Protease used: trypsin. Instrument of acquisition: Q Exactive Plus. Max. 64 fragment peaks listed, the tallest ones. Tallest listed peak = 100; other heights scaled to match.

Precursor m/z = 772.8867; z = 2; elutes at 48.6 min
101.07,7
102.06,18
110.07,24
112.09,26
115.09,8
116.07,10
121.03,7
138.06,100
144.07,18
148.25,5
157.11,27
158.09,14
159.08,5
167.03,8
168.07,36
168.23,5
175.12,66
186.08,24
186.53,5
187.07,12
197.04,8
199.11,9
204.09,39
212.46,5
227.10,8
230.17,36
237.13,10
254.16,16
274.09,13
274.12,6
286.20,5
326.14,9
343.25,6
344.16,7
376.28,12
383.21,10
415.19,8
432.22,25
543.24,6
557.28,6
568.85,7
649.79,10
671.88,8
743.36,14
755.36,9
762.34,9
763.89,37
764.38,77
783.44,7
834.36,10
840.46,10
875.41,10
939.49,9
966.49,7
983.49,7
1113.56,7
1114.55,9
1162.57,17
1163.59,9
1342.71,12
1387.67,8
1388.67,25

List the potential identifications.
RPESSLLGGSEAGER (0.99)

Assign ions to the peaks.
{"764.38": "precursor-17^2+", "175.12": "y1", "763.89": "precursor-18^2+", "157.11": "y1-18", "112.09": "immonium R-17", "432.22": "y4", "1388.67": "y14", "102.06": "immonium E", "1162.57": "y12", "254.16": "b2", "158.09": "y1-17", "840.46": "b8", "237.13": "b2-17", "383.21": "b3", "875.41": "y9", "762.34": "y8", "415.19": "y4-17", "1113.56": "b11", "344.16": "y3-17", "783.44": "b7", "966.49": "b10-18", "557.28": "b5"}

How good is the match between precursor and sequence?
m/z (calc) = 772.8868; error = -0.1 ppm.